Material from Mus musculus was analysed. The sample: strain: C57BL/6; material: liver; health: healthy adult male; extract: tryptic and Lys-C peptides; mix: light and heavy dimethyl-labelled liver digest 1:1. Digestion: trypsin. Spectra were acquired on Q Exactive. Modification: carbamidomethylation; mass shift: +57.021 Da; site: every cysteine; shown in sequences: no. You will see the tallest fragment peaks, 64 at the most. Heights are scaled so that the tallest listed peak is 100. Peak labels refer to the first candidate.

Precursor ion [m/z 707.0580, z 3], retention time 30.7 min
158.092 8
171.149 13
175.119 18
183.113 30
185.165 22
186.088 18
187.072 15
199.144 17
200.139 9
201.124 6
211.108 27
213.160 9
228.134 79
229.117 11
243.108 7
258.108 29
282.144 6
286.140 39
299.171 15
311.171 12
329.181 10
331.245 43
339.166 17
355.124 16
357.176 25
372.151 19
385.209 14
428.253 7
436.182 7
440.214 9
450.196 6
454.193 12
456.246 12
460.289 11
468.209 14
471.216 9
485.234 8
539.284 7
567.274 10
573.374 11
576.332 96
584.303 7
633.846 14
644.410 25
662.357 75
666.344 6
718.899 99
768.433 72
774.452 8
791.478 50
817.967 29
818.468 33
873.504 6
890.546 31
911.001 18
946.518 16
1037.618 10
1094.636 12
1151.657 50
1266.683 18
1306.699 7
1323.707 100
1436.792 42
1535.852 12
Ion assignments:
mz,ion
175.119,y1
331.245,y2
460.289,y3
573.374,y4
644.410,y5
791.478,y6
890.546,y7
1037.618,y8
1094.636,y9
1151.657,y10
576.332,y10 2+
1266.683,y11
633.846,y11 2+
1323.707,y12
662.357,y12 2+
1436.792,y13
718.899,y13 2+
1535.852,y14
768.433,y14 2+
817.967,y15 2+
911.001,y17 2+
946.518,y18 2+
228.134,b2
299.171,b3
485.234,b5
584.303,b6
158.092,y1-NH3
774.452,y6-NH3
211.108,b2-NH3
282.144,b3-NH3
339.166,b4-NH3
468.209,b5-NH3
567.274,b6-NH3
666.344,b7-NH3
200.139,a2
171.149,internal VV-CO
185.165,internal VI-CO
186.088,internal NA
187.072,internal GE
199.144,internal VV
201.124,internal EV-CO
213.160,internal VI
229.117,internal EV
243.108,internal NAG
258.108,internal AGE
286.140,internal GEV
357.176,internal AGEV
372.151,internal NAGE
385.209,internal GEVV
818.468,y15 2+ 13C
Candidate: LNAGEVVIGDGGFVFALEK[+28.0313]R 0.90
Modified residues: dimethylation on K19
Elemental formula: C97H155N25O28
Measured neutral mass: 2118.152 Da
Residues the ladder does not order: L1-N2, G4-E5